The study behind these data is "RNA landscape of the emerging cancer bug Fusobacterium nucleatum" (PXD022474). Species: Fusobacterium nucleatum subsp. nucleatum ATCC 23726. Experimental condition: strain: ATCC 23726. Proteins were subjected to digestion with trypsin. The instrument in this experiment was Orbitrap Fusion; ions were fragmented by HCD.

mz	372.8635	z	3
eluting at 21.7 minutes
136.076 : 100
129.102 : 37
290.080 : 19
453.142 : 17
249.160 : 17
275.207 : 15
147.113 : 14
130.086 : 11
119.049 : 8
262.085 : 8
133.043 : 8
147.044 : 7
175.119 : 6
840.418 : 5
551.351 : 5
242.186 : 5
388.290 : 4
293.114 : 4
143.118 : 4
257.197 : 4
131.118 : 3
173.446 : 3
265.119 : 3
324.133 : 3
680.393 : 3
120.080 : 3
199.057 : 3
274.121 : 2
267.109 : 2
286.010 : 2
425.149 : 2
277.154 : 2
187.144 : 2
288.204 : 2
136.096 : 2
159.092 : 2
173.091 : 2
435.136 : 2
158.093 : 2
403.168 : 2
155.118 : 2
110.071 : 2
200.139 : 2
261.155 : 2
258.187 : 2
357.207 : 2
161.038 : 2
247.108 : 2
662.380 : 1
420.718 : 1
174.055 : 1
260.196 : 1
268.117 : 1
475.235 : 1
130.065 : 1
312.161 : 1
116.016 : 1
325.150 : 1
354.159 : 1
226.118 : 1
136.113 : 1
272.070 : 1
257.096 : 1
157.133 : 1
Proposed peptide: YIC(cam)EYIKK (prob. 99%)
Theoretical neutral mass: 1115.5685 Da
Error: +0.1 ppm
Matched intensity: 76%
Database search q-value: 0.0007
Protein: DegT/DnrJ/EryC1/StrS aminotransferase family protein (HMPREF0397_1958, D5RFH3)
Neutral mass: 1115.569 Da
Assignments:
129.102 → y1-H2O
130.086 → y1-NH3
133.043 → immonium C(cam)
136.076 → immonium Y
147.113 → y1
242.186 → internal-IK
249.160 → a2
257.197 → y2-H2O
262.085 → internal-C(cam)E-CO
265.119 → internal-EY-CO
272.070 → internal-C(cam)E-H2O
274.121 → internal-IC(cam)
275.207 → y2
277.154 → b2
290.080 → internal-C(cam)E
293.114 → internal-EY
388.290 → y3
420.718 → y6^2
453.142 → internal-C(cam)EY
551.351 → y4
662.380 → y5-H2O
680.393 → y5
840.418 → y6